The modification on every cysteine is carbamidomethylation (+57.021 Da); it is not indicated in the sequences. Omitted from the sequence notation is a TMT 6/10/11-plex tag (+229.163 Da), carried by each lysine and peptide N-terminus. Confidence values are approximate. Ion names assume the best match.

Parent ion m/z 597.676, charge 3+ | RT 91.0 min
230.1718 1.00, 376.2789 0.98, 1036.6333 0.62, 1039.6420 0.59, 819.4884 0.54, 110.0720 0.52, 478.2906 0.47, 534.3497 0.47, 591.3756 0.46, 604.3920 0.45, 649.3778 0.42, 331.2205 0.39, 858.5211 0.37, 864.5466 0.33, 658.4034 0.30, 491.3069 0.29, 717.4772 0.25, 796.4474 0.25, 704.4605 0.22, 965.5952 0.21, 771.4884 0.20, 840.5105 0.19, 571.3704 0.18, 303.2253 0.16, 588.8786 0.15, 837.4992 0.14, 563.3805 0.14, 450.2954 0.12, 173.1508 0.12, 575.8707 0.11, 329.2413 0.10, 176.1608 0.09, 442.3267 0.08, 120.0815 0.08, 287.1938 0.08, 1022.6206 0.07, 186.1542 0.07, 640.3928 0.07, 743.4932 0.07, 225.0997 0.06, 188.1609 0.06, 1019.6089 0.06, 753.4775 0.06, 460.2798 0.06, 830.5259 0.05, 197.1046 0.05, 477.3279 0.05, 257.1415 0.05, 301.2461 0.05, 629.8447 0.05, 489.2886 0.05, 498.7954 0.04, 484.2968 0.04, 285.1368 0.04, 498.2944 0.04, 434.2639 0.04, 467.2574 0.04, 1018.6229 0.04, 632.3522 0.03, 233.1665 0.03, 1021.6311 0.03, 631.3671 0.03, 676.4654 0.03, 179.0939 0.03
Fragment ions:
whole tag	230.1718
y1	376.2789
immonium H	110.0720
y3	534.3497
y4	649.3778
b6	858.5211
b4	658.4034
y5	796.4474
b5	771.4884
b6-H2O	840.5105
b3	571.3704
b1	329.2413
b2	442.3267
immonium F	120.0815
b4-H2O	640.3928
a5	743.4932
b5-H2O	753.4775
a6	830.5259
y2	477.3279
a1	301.2461
b7-H2O^2+	489.2886
b7^2+ 13C	498.7954
b7^2+	498.2944
y6^2+	467.2574
y4-NH3	632.3522
y4-H2O	631.3671
What it could be:
1) VLESLSHFN[+0.9840]GTK, probability 99%
Elemental formula: C75[13C]8H133N17[15N]2O24; Theoretical neutral mass: 1789.9980 Da; Intensity explained: 46%; Taxon: Desulfitobacterium hafniense; Order not shown by the fragments: none

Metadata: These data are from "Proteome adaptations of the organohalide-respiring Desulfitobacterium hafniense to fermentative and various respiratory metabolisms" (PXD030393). Taxon: Desulfitobacterium hafniense DCB-2. Conditions of this sample: strain: DCB-2; material: cells; extract: OFF-Gel peptide fraction; fraction: 05. Cleaved with trypsin. These are HCD spectra acquired on Orbitrap Fusion Lumos.